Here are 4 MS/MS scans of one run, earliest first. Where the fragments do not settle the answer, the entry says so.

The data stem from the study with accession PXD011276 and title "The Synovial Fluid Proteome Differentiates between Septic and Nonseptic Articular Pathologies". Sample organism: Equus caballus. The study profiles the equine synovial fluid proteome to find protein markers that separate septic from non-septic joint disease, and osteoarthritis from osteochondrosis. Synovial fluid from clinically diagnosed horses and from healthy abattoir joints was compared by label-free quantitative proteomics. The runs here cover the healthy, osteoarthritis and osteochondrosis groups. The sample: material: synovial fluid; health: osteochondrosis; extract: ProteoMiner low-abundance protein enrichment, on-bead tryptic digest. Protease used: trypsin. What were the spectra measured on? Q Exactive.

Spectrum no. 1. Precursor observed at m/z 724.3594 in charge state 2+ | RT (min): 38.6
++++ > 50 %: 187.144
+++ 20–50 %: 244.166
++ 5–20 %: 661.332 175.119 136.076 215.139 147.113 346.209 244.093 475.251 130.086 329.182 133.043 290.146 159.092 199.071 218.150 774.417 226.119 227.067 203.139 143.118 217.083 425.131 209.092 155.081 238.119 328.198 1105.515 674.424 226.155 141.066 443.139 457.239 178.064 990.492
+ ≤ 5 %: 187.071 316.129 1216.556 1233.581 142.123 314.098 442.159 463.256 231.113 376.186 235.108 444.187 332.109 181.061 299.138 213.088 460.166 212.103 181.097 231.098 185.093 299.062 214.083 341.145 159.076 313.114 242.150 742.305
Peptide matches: {"TIQDSEIWQ(deam)QAK": "high"}
Labelled peaks: 147.113: y1, 218.150: y2, 346.209: y3, 475.251: y4, 661.332: y5, 774.417: y6, 990.492: y8, 1105.515: y9, 1233.581: y10, 215.139: b2, 130.086: y1-NH3, 328.198: y3-H2O, 329.182: y3-NH3, 457.239: y4-H2O, 1216.556: y10-NH3, 187.144: a2, 199.071: internal SE-H2O, 217.083: internal SE, 242.150: internal IQ, 244.093: internal QD, 314.098: internal DSE-H2O, 316.129: internal WQ(deam), 332.109: internal DSE, 444.187: internal WQ(deam)Q, 460.166: internal QDSE, 159.092: imm(W)

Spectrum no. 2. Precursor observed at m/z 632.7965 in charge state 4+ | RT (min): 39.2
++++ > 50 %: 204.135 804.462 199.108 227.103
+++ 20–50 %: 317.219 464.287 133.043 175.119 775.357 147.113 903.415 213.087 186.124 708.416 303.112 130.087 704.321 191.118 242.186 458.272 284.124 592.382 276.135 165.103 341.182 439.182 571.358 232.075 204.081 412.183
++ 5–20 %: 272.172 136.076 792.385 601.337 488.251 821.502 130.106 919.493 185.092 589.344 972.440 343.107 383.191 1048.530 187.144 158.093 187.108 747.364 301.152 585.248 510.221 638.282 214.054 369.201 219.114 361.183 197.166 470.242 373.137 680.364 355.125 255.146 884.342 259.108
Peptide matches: {"LKPEPDAQC(cam)AAFQEDPDKFLGK and an aluminium ion in place of three protons (+23.958 Da), position not fixed by the fragments": "fairly high"}
Labelled peaks: 147.113: y1, 204.135: y2, 317.219: y3, 464.287: y4, 592.382: y5, 804.462: y7, 919.493: y8, 1048.530: y9, 242.186: b2, 704.321: b6, 775.357: b7, 903.415: b8, 130.087: y1-NH3, 186.124: y2-H2O, 187.108: y2-NH3, 747.364: a7, 284.124: internal PDA, 303.112: internal C(cam)AA, 341.182: internal PDK, 355.125: internal QED-H2O, 373.137: internal QED, 412.183: internal PDAQ, 488.251: internal PDKF, 601.337: internal PDKFL, 133.043: imm(C(cam))

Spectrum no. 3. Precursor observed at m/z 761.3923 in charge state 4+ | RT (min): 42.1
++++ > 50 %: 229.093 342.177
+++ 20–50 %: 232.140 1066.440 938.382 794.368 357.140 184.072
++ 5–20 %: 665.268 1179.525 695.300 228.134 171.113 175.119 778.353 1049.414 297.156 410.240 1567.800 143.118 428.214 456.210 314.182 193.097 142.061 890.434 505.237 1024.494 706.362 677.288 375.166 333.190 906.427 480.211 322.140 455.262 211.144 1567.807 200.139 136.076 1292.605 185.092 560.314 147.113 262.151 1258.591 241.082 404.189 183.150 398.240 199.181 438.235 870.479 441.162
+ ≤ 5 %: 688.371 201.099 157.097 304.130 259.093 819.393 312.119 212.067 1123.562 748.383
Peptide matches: {"(cam)-YTASSQVLLPSGDVPLVC(cam)TVNHSNGNKK": "low"}
Labelled peaks: 147.113: y1, 560.314: y5, 1258.591: y11, 1567.800: y14, 706.362: y27⁴⁺, 322.140: b2, 480.211: b4, 695.300: b6, 794.368: b7, 304.130: b2-H2O, 375.166: b3-H2O, 677.288: b6-H2O, 193.097: a1, 136.076: imm(Y)

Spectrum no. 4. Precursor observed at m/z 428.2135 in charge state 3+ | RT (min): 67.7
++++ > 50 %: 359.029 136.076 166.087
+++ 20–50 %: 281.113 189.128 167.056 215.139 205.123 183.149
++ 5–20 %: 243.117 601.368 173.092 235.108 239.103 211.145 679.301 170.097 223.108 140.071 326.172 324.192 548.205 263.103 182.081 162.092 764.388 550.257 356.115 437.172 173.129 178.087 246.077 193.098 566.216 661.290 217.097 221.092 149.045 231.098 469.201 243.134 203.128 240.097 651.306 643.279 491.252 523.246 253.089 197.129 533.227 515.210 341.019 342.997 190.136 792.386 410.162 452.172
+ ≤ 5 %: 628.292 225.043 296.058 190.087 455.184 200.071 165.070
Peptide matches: {"LEQGVQLPLDF, carrying an aluminium ion in place of three protons (+23.958 Da) at an undetermined site": "fairly high"}
Labelled peaks: 166.087: y1, 281.113: y2, 491.252: y4, 452.172: b4, 679.301: b6, 792.386: b7, 263.103: y2-H2O, 533.227: b5-H2O, 661.290: b6-H2O, 651.306: a6, 764.388: a7